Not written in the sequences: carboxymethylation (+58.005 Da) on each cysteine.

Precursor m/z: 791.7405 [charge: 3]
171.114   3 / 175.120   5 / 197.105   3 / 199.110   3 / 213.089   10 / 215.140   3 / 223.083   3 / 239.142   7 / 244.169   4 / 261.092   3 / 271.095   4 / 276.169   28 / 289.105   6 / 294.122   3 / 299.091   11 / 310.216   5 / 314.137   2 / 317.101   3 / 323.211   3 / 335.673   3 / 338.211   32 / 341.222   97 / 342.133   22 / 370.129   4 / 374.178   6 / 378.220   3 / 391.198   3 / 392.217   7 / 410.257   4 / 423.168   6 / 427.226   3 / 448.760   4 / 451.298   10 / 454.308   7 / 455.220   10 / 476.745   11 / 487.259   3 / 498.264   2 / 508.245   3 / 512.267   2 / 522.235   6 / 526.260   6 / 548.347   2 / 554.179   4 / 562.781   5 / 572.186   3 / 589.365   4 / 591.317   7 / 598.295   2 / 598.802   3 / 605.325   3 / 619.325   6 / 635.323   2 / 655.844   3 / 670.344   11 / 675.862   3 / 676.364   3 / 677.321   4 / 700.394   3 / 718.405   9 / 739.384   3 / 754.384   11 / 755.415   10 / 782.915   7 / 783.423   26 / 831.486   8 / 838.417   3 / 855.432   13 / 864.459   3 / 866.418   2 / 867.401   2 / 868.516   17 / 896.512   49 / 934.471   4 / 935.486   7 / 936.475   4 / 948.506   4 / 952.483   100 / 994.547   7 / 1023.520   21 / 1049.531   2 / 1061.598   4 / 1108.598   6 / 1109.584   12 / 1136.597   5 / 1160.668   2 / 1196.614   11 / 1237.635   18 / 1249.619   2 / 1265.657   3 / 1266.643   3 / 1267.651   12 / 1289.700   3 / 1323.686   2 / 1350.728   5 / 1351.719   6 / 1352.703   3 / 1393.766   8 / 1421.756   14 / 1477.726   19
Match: GRPVPM[Dioxidation]LIPDELAPTYSLDTR [fairly confident, 90%]
Mods: dioxidation on M6; Elemental formula: C104H169N27O34S; Monoisotopic mass: 2372.2046 Da; Precursor mass error: -2.1 ppm; Matched intensity: 57%; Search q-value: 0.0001; Observed mass: 2372.200 Da
Peak assignments:
952.483 y8+
896.512 b8+
276.169 y2+
783.423 b7+
342.133 int. PDE
1023.520 y9+
1477.726 y13+
1237.635 b11+
868.516 a8+
1421.756 b13+
855.432 y7+
476.745 y8++
754.384 y6+
670.344 b6+
455.220 int. IPDE
213.089 int. PD
1393.766 a13+
392.217 b7++
935.486 b17++
591.317 y5+
619.325 b11++
374.178 y3-NH3+
1108.598 b10+
1350.728 b12+
175.120 y1+
1136.597 y10+
934.471 y8-H2O+
448.760 b8++
677.321 int. PTYSLD
410.257 b4+
676.364 b12++ M+1
261.092 int. PM[Dioxidation]
199.110 int. PT
739.384 y13++
171.114 int. PT-CO
487.259 y4-NH3+
197.105 b2-NH3+
391.198 y3+
1265.657 y11+
675.862 b12++
335.673 b6++
838.417 y7-NH3+
512.267 y9++
1049.531 b19++

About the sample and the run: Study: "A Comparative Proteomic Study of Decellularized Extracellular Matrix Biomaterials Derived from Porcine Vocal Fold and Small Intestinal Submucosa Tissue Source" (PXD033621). The sample is from Sus scrofa. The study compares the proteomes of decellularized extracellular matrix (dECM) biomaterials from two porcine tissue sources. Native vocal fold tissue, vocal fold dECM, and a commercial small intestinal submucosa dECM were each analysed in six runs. Conditions of this sample: material: small intestinal submucosa; treatment: decellularized (commercial). The peptides result from digestion with trypsin. Spectra from Orbitrap Fusion.